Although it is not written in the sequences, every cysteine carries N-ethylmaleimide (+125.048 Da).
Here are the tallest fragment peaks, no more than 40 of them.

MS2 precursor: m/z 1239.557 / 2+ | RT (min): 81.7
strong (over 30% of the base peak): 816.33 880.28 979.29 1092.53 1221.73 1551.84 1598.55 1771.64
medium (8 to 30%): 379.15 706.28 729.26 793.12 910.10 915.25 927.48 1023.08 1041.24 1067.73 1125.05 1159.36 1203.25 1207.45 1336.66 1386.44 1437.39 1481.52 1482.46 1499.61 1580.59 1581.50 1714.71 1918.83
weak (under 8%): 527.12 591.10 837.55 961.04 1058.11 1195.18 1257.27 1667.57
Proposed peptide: AASNESFGYNTDEIVSSDIVGM(ox)R - 0.99
Modifications: oxidation on M22; Molecular formula: C103H160N28O41S; Intensity explained: 84%; Bond coverage: 16 of 22; Measured neutral mass: 2477.099 Da
Annotation: 379.15 y3; 591.10 y5; 706.28 y6; 793.12 y7; 880.28 y8; 979.29 y9; 1092.53 y10; 1221.73 y11; 1336.66 y12; 1437.39 y13; 1551.84 y14; 1714.71 y15; 1771.64 y16; 1918.83 y17; 1067.73 y19++; 1125.05 y20++; 927.48 b9; 1041.24 b10; 1257.27 b12; 1386.44 b13; 1499.61 b14; 1598.55 b15; 1159.36 y21-H2O++; 1195.18 y22-H2O++; 910.10 b9-NH3; 1481.52 b14-H2O; 1580.59 b15-H2O; 1667.57 b16-H2O; 1482.46 b14-H2O iso1; 1581.50 b15-H2O iso1

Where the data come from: Digestion of the proteins employed trypsin. Measured on Orbitrap Fusion Lumos (CID). MS2 resolution: low (0.5 m/z tolerance).